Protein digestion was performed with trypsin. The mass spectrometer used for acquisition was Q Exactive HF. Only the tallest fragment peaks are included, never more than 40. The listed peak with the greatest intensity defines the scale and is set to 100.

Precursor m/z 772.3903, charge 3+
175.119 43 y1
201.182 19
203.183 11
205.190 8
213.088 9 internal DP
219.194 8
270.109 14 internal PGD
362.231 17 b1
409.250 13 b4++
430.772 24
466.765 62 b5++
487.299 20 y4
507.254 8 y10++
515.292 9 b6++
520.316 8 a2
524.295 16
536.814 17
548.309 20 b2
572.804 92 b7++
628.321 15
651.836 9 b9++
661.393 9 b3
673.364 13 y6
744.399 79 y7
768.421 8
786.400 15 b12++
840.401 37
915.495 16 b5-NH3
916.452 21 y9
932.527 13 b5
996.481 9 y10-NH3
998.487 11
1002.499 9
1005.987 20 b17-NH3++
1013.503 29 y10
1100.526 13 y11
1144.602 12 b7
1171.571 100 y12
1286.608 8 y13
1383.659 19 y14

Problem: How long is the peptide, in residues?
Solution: Residue count: 19.

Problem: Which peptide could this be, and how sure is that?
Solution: (+304.21)-GWLRDPN(+0.98)ASPGDAGEQAIR (0.99)